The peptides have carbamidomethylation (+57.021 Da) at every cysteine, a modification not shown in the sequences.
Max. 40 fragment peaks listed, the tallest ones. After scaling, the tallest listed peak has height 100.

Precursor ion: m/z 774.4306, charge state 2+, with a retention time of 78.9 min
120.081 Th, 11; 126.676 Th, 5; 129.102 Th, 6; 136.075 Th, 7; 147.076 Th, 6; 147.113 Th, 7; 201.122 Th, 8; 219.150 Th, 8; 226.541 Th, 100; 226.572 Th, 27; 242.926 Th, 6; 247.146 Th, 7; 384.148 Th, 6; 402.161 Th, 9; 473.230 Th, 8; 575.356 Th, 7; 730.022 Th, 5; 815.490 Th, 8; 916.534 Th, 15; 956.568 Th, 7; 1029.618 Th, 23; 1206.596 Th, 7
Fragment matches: {"147.113": "y1 +K", "815.490": "y7", "916.534": "y8 +T", "1029.618": "y9 +L", "129.102": "y1-H2O", "402.161": "b5-H2O", "147.076": "a2"}
Best hit: SSGSTVLTLDELVVK - 0.90
Mods: none
Molecular formula: C67H118N16O25
Monoisotopic mass: 1546.8454 Da
Precursor mass error: +0.8 ppm
Intensity explained: 25%
Cleavages seen: 4 of 14
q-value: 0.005
Protein: 3-hydroxyisobutyryl-CoA hydrolase (FOMPIDRAFT_126076, S8FBQ0)
Precursor neutral mass: 1546.847 Da
Residues whose order the peaks leave open: S1-V6, L9-V14

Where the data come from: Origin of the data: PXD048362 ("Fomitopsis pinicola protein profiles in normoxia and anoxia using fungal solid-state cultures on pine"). Organism: Fomitopsis pinicola. Cleavage enzyme: trypsin. Instrument used: Orbitrap Exploris 480.